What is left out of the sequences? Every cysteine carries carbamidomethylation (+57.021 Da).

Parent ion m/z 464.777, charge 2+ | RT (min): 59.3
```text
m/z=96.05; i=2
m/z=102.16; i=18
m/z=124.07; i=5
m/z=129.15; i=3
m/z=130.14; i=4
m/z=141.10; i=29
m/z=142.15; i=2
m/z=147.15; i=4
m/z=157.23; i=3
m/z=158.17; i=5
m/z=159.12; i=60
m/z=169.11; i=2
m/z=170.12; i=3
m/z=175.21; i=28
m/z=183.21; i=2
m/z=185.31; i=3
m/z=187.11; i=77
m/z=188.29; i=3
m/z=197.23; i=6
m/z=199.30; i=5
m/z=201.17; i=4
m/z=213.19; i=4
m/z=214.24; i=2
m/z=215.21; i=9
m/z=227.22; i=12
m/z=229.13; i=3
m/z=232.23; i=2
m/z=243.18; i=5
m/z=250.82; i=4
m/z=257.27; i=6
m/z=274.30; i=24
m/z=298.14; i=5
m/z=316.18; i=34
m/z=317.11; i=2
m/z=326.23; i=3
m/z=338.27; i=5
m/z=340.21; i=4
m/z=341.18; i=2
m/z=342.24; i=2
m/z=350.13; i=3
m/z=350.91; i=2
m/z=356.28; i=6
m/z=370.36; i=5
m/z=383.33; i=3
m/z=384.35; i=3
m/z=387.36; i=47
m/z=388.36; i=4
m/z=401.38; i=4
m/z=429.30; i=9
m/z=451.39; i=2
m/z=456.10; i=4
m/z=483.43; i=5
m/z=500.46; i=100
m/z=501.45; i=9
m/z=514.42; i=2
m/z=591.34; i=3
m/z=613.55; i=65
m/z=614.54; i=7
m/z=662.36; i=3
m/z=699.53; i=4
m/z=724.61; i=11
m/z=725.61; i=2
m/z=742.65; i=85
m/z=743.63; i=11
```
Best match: GEEILLVR [99%]
Modified residues: none; Formula: C41H73N11O13; Matched intensity: 76%; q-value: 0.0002; Source protein: MutT/nudix family protein (DR_0550, Q9RWW5); Order taken from the database: G1-E2
Marked peaks: 157.23 y1-H2O, 158.17 y1-NH3, 159.12 a2, 169.11 b2-H2O, 175.21 y1, 187.11 b2, 257.27 y2-NH3, 274.30 y2, 298.14 b3-H2O, 316.18 b3, 370.36 y3-NH3, 387.36 y3, 388.36 y3 13C, 429.30 b4, 483.43 y4-NH3, 500.46 y4, 501.45 y4 13C, 514.42 a5, 613.55 y5, 614.54 y5 13C, 724.61 y6-H2O, 742.65 y6, 743.63 y6 13C

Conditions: The sample is from Deinococcus radiodurans R1 = ATCC 13939 = DSM 20539. Lysates were pulled down with biotinylated 8-oxoG or unmodified 24-mer RNA on streptavidin beads and eluted with high salt. The eluate was run briefly into SDS-PAGE and digested with trypsin in-gel. LC-MS/MS on Orbitrap, with Sequest HT spectral counting. Recorded for this sample: strain: R1 (ATCC 13939); material: whole-cell lysate; genotype: wild type; treatment: 8-oxoG-modified RNA bait; medium: TGY; time: harvested at OD600 0.8; extract: RNA affinity pull-down eluate. For digestion, trypsin was used. Fragmentation was carried out by HCD. Low-resolution MS/MS; allow 0.5 m/z on fragment masses.